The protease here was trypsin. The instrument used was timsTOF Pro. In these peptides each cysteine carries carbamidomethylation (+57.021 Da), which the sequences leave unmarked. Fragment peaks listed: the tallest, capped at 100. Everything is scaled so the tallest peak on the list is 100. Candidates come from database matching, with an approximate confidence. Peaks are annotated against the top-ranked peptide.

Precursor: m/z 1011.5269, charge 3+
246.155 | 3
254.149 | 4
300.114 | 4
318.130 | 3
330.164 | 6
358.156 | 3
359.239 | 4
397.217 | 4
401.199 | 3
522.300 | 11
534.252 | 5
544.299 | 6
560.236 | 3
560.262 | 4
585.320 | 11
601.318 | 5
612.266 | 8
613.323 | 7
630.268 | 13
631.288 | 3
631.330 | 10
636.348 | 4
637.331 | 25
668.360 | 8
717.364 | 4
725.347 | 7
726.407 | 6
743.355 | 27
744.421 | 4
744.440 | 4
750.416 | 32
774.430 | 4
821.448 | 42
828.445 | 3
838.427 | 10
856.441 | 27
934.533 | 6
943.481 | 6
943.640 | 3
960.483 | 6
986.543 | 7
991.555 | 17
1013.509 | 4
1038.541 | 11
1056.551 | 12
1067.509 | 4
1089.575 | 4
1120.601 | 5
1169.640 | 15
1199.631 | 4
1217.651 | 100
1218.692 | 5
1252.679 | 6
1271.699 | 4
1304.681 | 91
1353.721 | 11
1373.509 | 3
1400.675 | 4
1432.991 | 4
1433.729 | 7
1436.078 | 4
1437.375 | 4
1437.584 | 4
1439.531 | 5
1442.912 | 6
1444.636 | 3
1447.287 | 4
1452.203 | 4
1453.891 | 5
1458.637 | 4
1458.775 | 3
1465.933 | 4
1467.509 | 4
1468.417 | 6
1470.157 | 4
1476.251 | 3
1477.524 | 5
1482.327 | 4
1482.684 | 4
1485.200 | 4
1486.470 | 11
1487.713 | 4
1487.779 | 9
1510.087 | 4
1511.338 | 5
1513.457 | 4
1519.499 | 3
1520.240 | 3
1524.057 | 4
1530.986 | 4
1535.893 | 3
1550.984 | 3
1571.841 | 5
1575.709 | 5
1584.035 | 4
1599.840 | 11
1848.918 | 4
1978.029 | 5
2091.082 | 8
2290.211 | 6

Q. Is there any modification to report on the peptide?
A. No, nothing to report.

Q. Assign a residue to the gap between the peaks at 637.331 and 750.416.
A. The two peaks differ by 113.085; this matches leucine or isoleucine (L/I), residue mass 113.084.

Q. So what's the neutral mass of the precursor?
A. By the relation M = (m/z − 1.00728) × 3, M is 3031.559 Da.

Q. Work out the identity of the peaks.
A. 246.155 -> y(2) | 254.149 -> b(3)-H2O | 318.130 -> int TTD | 330.164 -> int SLE | 359.239 -> y(3) | 401.199 -> b(4) | 522.300 -> y(4) | 612.266 -> b(7)-H2O | 630.268 -> b(7) | 637.331 -> y(5) | 717.364 -> y(13)(2+) | 725.347 -> b(8)-H2O | 743.355 -> b(8) | 750.416 -> y(6) | 821.448 -> y(7) | 828.445 -> a(9) | 838.427 -> b(9)-H2O | 856.441 -> b(9) | 934.533 -> y(8) | 943.481 -> b(10) | 991.555 -> y(9) | 1038.541 -> b(11)-H2O | 1056.551 -> b(11) | 1120.601 -> y(10) | 1169.640 -> b(12) | 1199.631 -> y(11)-H2O | 1217.651 -> y(11) | 1252.679 -> b(13)-H2O | 1304.681 -> y(12) | 1353.721 -> b(14)-H2O | 1433.729 -> y(13) | 1571.841 -> a(16) | 1599.840 -> b(16) | 2290.211 -> y(21)

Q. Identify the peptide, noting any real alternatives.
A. ASLEGGDIISLITTDLESPEGLAIDYLAR 99%

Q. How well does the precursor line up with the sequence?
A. Compared with the calculated m/z (1011.5273), the error amounts to -0.4 ppm.

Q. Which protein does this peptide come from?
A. Nidogen 1 (NID1, A0A674BZT5, Salmo trutta), residues 1018 to 1046.

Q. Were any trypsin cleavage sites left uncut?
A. None present.

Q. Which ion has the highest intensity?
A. The ion at m/z 1217.651 is y(11), corresponding to the last 11 residues (PEGLAIDYLAR), charge 1+.